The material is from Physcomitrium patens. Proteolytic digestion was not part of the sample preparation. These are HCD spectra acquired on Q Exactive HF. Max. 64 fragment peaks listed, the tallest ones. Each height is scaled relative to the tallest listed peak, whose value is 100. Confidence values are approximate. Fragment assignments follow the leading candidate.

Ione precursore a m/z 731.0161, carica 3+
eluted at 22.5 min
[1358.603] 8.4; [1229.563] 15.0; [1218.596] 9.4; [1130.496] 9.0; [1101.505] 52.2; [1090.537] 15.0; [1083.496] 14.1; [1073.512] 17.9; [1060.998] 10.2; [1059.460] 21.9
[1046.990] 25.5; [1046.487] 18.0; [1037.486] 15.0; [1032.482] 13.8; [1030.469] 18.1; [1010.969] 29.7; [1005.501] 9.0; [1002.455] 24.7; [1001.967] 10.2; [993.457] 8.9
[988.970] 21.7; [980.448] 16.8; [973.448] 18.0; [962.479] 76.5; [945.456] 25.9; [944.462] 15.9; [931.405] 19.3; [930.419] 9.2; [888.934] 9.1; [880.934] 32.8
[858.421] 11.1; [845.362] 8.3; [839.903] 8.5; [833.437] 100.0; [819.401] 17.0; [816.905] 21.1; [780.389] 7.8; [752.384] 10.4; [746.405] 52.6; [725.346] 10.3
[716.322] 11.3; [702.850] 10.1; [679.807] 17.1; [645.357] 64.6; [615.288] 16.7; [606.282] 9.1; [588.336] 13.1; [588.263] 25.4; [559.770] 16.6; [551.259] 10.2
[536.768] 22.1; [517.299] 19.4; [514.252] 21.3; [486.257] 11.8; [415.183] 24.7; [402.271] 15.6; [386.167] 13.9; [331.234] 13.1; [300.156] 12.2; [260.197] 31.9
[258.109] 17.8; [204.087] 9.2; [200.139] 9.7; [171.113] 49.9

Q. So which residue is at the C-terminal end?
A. Leucine or isoleucine, L/I.

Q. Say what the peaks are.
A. {"171.113": "b2", "200.139": "AK internal", "258.109": "QE internal", "260.197": "y2", "300.156": "b3", "331.234": "y3", "386.167": "GAQE internal", "402.271": "y4", "415.183": "b4", "486.257": "a5", "514.252": "b5", "517.299": "y5", "536.768": "y11-H2O++", "551.259": "b11++", "588.336": "y6", "606.282": "b12-H2O++", "615.288": "b12++", "645.357": "y7", "679.807": "b13++", "725.346": "precursor-NH3+++", "746.405": "y8", "833.437": "y9", "858.421": "b8", "888.934": "y18++", "944.462": "y10-H2O", "945.456": "y10-NH3", "962.479": "y10", "973.448": "b9", "1001.967": "y20-H2O++", "1002.455": "y20-NH3++", "1010.969": "y20++", "1030.469": "b10", "1037.486": "y21-H2O++", "1046.487": "y21++", "1046.990": "y21++ iso1", "1073.512": "y11-NH3", "1083.496": "b11-H2O", "1090.537": "y11", "1101.505": "b11", "1218.596": "y13", "1229.563": "b12", "1358.603": "b13"}

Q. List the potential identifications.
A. VAEDVKSEDGAQESTGADAAKI
Confidence: 99%
Next best: none found